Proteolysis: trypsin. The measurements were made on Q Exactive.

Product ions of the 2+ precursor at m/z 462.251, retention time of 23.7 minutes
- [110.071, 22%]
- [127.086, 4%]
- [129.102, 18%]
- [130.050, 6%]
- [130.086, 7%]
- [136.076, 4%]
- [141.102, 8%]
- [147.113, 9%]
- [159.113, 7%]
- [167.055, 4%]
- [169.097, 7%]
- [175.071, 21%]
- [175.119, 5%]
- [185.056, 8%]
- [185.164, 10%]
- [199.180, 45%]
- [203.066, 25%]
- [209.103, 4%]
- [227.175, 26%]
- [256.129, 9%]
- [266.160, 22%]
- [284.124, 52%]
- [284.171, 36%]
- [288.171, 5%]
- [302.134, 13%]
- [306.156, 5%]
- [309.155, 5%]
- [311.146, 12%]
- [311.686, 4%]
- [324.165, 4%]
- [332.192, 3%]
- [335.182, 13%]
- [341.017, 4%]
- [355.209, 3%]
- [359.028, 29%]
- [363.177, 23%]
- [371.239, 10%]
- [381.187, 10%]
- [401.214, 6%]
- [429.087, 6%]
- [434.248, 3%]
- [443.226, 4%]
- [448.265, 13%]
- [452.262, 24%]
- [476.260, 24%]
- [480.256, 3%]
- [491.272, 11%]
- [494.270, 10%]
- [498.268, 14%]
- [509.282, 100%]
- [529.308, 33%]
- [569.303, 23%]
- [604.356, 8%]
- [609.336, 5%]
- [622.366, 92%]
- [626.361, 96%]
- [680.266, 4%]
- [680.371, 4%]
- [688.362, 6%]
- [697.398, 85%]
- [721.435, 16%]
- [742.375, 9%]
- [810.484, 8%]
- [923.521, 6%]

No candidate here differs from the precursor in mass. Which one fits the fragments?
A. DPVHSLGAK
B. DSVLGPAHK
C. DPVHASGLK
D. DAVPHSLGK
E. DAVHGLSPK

B: DSVLGPAHK. The matched b and y ions number 1 for A, 10 for B, 1 for C, 1 for D and 1 for E.

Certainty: almost certain
Interpreted peaks:
110.071 imm H
129.102 y1-H2O
130.086 y1-NH3
141.102 int(PA-CO)
147.113 y1
169.097 int(PA)
175.071 a2
185.056 b2-H2O
203.066 b2
209.103 int(AH)
266.160 y2-H2O
284.124 b3-H2O
284.171 y2
302.134 b3
306.156 int(PAH)
311.686 y6++
355.209 y3
363.177 int(GPAH)
434.248 y4-H2O
452.262 y4
509.282 y5
622.366 y6
721.435 y7